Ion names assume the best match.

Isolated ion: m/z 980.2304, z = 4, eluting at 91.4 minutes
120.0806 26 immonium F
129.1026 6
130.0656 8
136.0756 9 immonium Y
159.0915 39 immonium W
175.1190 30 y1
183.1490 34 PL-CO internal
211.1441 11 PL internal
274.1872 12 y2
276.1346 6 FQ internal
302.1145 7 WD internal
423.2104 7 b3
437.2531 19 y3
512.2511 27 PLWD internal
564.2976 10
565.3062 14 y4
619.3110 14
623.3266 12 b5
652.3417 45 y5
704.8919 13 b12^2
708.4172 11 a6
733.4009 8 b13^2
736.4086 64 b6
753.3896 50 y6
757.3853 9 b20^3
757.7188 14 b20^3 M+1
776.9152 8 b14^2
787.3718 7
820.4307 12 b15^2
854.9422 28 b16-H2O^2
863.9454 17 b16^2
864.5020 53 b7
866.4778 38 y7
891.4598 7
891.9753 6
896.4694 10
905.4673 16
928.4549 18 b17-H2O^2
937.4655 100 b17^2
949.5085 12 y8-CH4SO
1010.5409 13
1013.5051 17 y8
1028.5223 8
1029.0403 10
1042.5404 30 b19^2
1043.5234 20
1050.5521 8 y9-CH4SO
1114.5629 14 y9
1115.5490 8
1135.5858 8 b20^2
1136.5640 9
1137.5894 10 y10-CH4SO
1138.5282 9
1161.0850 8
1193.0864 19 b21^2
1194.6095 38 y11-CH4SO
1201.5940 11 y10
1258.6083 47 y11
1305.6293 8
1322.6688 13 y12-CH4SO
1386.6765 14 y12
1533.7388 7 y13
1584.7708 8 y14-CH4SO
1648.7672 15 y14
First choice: REHSLIKPYQGVGSSSM[Oxidation]PLWDFQGSTM[Oxidation]LTSQYVR
Posterior probability: 99%
Could also be: none
Precursor error: +1.2 ppm
Intensity explained: 85%
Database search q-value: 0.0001
Protein: Vesicular integral-membrane protein VIP36 (LMAN2, Q12907)
Position in protein: 56-89
Neutral mass: 3916.892 Da
Order not fixed by the main ion series: R1-H3, S4-L5, P8-V12, P18-L19

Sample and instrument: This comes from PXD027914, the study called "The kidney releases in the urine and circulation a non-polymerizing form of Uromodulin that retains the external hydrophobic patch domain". Source species: Homo sapiens. Sample details: material: urine; method: Orbitrap Exploris 480, FAIMS 3 compensation voltages, 180 min gradient. Digested with trypsin. Fragmentation by HCD.